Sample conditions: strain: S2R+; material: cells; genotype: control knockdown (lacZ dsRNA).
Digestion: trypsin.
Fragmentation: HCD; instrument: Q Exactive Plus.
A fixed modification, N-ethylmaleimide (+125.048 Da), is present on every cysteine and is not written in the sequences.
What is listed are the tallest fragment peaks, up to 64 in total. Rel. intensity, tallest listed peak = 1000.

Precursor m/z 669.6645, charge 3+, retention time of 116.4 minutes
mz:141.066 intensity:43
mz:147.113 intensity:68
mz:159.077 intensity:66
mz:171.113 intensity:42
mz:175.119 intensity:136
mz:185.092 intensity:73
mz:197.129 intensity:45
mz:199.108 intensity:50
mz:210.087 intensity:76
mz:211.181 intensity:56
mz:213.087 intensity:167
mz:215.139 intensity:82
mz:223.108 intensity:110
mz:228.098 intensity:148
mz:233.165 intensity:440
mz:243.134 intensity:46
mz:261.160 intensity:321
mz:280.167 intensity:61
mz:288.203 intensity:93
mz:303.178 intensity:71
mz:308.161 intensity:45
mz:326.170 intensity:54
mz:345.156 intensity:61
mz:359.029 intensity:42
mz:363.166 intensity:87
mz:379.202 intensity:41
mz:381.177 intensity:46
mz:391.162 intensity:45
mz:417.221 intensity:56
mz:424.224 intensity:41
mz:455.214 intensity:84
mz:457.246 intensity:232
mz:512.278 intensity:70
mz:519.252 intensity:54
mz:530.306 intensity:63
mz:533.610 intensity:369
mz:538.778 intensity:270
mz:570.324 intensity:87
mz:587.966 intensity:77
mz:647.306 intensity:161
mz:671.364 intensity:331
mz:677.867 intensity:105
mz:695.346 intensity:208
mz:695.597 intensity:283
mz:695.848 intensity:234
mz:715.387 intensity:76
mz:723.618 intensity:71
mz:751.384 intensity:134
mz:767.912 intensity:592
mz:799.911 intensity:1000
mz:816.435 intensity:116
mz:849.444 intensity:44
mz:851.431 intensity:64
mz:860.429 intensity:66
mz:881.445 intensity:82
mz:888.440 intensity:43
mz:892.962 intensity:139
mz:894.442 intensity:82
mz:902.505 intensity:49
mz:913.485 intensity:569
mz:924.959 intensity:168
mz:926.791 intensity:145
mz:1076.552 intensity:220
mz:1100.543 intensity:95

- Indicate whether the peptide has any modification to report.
  Yes, oxidation on M6.

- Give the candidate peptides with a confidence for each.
  GTSYPM(ox)TNPRPMLQELR, near certain

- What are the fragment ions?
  {"141.066": "b2-H2O", "159.077": "b2", "175.119": "y1", "228.098": "b3-H2O", "288.203": "y2", "391.162": "b4-H2O", "570.324": "y9++", "587.966": "y14+++", "677.867": "y11++", "751.384": "y12++", "767.912": "y13-CH4SO++", "799.911": "y13++", "849.444": "y14-CH4SO++", "881.445": "y14++", "892.962": "y15-CH4SO++", "924.959": "y15++"}